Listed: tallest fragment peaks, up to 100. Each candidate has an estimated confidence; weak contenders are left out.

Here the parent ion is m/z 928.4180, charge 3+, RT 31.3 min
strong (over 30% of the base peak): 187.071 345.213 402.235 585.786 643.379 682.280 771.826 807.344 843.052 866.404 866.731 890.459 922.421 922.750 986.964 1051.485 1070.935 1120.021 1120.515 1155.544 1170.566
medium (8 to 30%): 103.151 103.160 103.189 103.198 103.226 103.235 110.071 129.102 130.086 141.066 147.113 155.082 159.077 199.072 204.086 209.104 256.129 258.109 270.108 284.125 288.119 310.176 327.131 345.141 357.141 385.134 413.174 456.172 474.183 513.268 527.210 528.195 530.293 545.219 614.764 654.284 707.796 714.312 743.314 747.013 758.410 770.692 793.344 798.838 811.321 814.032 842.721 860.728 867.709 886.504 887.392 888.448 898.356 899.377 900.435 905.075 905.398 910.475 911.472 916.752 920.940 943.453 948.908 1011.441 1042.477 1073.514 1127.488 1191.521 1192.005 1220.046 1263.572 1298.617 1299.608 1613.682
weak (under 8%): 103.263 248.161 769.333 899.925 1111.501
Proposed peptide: ADASEAHESSSRGEAGAPGEEDIQGPTK
Reliability: 0.99
Formula: C111H175N35O49
Calculated mass: 2782.2278 Da
Mass error: +1.6 ppm
Cleavages seen: 23 of 27
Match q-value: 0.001
Protein: Secretogranin-1 (CHGB, P05060)
Protein positions: 90-117
Precursor neutral mass: 2782.232 Da
Specificity: one end was not made by the enzyme
Order not fixed by the main ion series: A1-D2, S11-R12, G13-E14, G19-E20
Fragment annotation:
110.07 imm H
129.10 y1-H2O
130.09 y1-NH3
147.11 y1
155.08 int(PG)
159.08 a2
187.07 b2
209.10 int(AH)
248.16 y2
256.13 int(GPT)
258.11 b3
270.11 int(ASE-H2O)
284.13 int(PGE)
288.12 int(ASE)
327.13 b4-H2O
345.14 b4
345.21 y3
402.24 y4
456.17 b5-H2O
474.18 b5
513.27 y5-NH3
527.21 b6-H2O
528.20 int(PGEED)
530.29 y5
545.22 b6
585.79 y11^2
614.76 b12^2
643.38 y6
654.28 a7
682.28 b7
707.80 b14^2
743.31 b15^2
758.41 y7
771.83 b16^2
798.84 b17-NH3^2
807.34 b17^2
811.32 b8
842.72 y25^3
843.05 y25^3 M+1
898.36 b9
899.93 y18^2
922.42 parent-H2O^3
922.75 parent-NH3^3
943.45 y19^2
948.91 b20^2
986.96 y20^2
1042.48 y21-H2O^2
1051.49 y21^2
1070.94 b22^2
1073.51 y10
1111.50 y22-NH3^2
1120.02 y22^2
1120.52 y22^2 M+1
1127.49 b23^2
1155.54 y23^2
1170.57 y11
1220.05 y24^2
1263.57 y25^2
1298.62 y13
1613.68 b17

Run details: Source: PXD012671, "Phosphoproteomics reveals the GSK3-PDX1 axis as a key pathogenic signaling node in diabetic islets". Organisms in this study: Homo sapiens and Mus musculus. Sample details: material: pancreatic islets. Digestion of the proteins employed trypsin. Mass spectrometer Q Exactive, fragmentation HCD.